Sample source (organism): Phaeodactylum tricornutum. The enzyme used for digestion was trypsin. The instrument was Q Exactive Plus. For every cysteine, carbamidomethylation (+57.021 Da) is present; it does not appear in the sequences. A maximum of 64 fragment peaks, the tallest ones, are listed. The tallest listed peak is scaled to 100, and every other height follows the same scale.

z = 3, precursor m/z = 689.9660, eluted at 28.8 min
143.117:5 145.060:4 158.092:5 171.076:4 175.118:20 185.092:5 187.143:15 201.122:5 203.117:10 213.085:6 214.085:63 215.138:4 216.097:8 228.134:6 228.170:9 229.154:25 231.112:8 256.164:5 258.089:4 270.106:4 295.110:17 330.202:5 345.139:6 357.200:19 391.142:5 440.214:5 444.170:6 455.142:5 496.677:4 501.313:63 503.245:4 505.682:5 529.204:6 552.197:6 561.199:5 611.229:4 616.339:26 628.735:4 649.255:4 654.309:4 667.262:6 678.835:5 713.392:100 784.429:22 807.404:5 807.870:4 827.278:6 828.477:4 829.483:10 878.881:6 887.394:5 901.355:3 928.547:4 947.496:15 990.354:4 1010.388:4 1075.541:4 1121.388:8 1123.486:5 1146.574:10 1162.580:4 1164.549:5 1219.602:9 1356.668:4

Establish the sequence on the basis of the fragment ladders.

The precursor sits at m/z 689.9660 with charge 3+, so the neutral mass is 2066.876 Da.

Reading the y ions from the C-terminus, with water plus a proton (19.018) as the start:
y1 175.118: +156.100 = R
y? 501.313: +326.195 = residues left unassigned
y? 616.339: +115.026 = D
y? 713.392: +97.053 = P
y? 784.429: +71.037 = A
y? 947.496: +163.067 = Y
y? 1075.541: +128.045 = Q
y? 1162.580: +87.039 = S
y? 1219.602: +57.022 = G
y? 1356.668: +137.066 = H
The last y ion falls 711.22 short of MH+, which corresponds to residues left unassigned

From a start of one proton (1.007), the b ions read from the N-terminal end:
b2 295.110: +294.103 = a mass that would fit F + M(+15.99), or M + Y
b3 455.142: +160.032 = C(+57.02)
b4 552.197: +97.055 = P
b? 1121.388: +569.191 = residues left unassigned

Between the cleavages of b 552.197 and y 1356.668, by the precursor mass: 160.03 = C(+57.02)

These singly charged ions give only part of the sequence: [294.103 Da]CPCHGSQYAPD[326.195 Da]R.

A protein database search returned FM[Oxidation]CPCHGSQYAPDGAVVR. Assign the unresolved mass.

294.103 = FM[Oxidation] (calculated 294.104)
326.195 = GAVV (calculated 326.195)
The peptide's calculated mass is 2066.876 Da.

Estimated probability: 99%
Explained peaks: 145.060 is int GS; 158.092 is y1-NH3; 175.118 is y1; 185.092 is int PD-CO; 213.085 is int PD; 216.097 is int SQ; 228.134 is int GAV; 231.112 is b2-CH4SO; 258.089 is int CP; 270.106 is int PDG; 295.110 is b2; 357.200 is y7++; 391.142 is b3-CH4SO; 440.214 is int PDGAV; 455.142 is b3; 501.313 is y5; 552.197 is b4; 561.199 is b9++; 616.339 is y6; 667.262 is int PCHGSQ; 678.835 is y13++; 713.392 is y7; 784.429 is y8; 878.881 is y16-NH3++; 887.394 is y16++; 947.496 is y9; 1075.541 is y10; 1121.388 is b9; 1162.580 is y11; 1219.602 is y12; 1356.668 is y13